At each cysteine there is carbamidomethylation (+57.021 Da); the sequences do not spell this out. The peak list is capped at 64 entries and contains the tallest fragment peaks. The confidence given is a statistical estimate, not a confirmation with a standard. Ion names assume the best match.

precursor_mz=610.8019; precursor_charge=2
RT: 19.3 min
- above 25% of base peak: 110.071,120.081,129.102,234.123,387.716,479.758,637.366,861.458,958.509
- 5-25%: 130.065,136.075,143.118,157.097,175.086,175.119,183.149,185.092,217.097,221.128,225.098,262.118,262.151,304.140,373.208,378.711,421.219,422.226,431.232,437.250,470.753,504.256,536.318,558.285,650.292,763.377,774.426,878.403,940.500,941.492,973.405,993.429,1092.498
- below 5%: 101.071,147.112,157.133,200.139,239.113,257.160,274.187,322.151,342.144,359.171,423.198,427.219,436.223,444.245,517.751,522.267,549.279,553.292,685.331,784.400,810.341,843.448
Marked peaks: 175.119: y1 +R, 274.187: y2 +V, 437.250: y3 +Y, 536.318: y4 +V, 637.366: y5 +T, 774.426: y6 +H, 387.716: y6++, 861.458: y7 +S, 431.232: y7++, 958.509: y8 +P, 479.758: y8++, 553.292: y9++ +F, 262.118: b2 +NF, 359.171: b3 +P, 257.160: y2-NH3, 378.711: y6-H2O++, 843.448: y7-H2O, 422.226: y7-H2O++, 940.500: y8-H2O, 470.753: y8-H2O++, 342.144: b3-NH3, 234.123: a2, 157.097: internal PS-CO, 185.092: internal PS, 225.098: internal SH, 239.113: internal HT, 304.140: internal PSH-H2O, 322.151: internal PSH, 423.198: internal PSHT, 522.267: internal PSHTV, 685.331: internal PSHTVY, 110.071: imm(H), 120.081: imm(F), 136.075: imm(Y)
Sequences that fit:
#1 NFPSHTVYVR selected as M+1	good
PTMs: none
Molecular formula: C56H82N16O15
Bond coverage: 9 of 9
Protein: Titin (TTN, Q8WZ42)
Protein positions: 27407-27416
Neutral mass: 1219.589 Da (M+1 peak)

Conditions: Species: Homo sapiens. Recorded for this sample: clinical group: histologically normal; time: adult; material: heart; extract: SDS-PAGE gel protein fractionation; method: gel fractionation, LTQ Orbitrap Velos; fraction: 01. The digestion used trypsin. Fragmentation mode: HCD.